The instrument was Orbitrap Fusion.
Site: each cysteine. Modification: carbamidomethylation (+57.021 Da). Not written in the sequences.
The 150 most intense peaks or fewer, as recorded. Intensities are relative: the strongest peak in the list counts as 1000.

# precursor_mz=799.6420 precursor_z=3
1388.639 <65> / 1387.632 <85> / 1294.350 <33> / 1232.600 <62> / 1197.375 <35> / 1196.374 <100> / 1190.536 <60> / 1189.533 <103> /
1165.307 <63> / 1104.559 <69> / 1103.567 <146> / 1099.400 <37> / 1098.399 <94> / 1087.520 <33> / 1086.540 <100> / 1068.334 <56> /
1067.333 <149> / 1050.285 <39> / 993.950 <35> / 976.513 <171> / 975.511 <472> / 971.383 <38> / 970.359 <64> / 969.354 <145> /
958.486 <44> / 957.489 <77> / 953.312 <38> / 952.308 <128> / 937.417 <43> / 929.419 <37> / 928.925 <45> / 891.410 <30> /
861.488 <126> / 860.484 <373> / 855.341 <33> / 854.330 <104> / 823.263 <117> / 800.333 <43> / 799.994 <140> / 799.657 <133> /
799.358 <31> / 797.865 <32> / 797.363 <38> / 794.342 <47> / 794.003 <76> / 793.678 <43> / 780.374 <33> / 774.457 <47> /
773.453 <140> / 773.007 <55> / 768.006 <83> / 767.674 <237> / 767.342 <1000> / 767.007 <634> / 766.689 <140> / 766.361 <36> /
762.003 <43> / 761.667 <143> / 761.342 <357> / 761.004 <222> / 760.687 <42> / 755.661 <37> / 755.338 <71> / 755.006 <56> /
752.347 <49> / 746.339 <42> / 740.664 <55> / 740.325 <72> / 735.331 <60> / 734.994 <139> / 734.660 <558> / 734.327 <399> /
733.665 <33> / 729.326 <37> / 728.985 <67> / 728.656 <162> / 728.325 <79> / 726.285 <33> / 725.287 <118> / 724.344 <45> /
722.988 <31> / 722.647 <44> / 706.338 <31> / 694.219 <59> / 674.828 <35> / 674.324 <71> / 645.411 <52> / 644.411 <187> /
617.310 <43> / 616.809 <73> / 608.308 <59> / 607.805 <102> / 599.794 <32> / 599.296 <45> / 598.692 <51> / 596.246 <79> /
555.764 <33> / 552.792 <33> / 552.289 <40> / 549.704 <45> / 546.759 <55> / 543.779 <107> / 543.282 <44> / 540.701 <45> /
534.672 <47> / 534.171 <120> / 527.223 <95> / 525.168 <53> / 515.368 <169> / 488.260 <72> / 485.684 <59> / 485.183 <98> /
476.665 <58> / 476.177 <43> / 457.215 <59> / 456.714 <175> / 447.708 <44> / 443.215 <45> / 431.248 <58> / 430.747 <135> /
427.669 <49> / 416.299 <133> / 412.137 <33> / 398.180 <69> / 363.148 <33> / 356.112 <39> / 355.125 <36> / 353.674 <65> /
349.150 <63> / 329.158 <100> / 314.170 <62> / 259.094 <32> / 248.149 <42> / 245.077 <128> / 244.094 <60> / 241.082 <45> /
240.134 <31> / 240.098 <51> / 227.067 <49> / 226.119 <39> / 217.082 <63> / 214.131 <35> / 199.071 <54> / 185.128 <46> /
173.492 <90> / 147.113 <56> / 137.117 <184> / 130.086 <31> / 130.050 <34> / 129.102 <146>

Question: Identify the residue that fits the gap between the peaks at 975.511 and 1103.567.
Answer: The gap is 128.056, which matches glutamine (Q), residue mass 128.059.

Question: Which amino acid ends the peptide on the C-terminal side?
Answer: Lysine (K).

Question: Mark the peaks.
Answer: [(129.102, "y1-H2O"), (130.086, "y1-NH3"), (147.113, "y1"), (199.071, "internal-SE-H2O"), (214.131, "b2"), (217.082, "internal-SE"), (227.067, "internal-ED-H2O"), (241.082, "internal-EE-H2O"), (244.094, "internal-QD"), (245.077, "internal-ED"), (259.094, "internal-EE"), (329.158, "b3"), (398.180, "b4-H3PO4"), (412.137, "b7-H3PO4++"), (416.299, "y3"), (430.747, "y7++"), (431.248, "y7++ isotope"), (488.260, "y8++"), (515.368, "y4"), (527.223, "b5-H3PO4"), (534.171, "b9-H3PO4++"), (534.672, "b9-H3PO4++ isotope"), (543.282, "y9-H2O++"), (543.779, "y9-NH3++"), (552.289, "y9++"), (552.792, "y9++ isotope"), (598.692, "b10-H3PO4++"), (607.805, "y10-H2O++"), (608.308, "y10-H2O++ isotope"), (616.809, "y10++"), (617.310, "y10++ isotope"), (644.411, "y5"), (645.411, "y5 isotope"), (674.324, "y11++"), (674.828, "y11++ isotope"), (694.219, "b6-H3PO4"), (773.453, "y6"), (774.457, "y6 isotope"), (823.263, "b7-H3PO4"), (860.484, "y7"), (861.488, "y7 isotope"), (952.308, "b8-H3PO4"), (953.312, "b8-H3PO4 isotope"), (975.511, "y8"), (976.513, "y8 isotope"), (1050.285, "b8"), (1067.333, "b9-H3PO4"), (1068.334, "b9-H3PO4 isotope"), (1086.540, "y9-NH3"), (1103.567, "y9"), (1104.559, "y9 isotope"), (1165.307, "b9"), (1196.374, "b10-H3PO4"), (1197.375, "b10-H3PO4 isotope"), (1294.350, "b10")]

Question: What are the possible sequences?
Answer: RGDS[+79.9663]ES[+79.9663]EEDEQDSEEVRLK
P(correct): 99%

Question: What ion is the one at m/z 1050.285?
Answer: At m/z 1050.285 the ion is b8, which denotes the first 8 residues (RGDSESEE), charge 1+.

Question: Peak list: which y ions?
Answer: y1, y3, y4, y5, y6, y7, y8, y9, y10 and y11.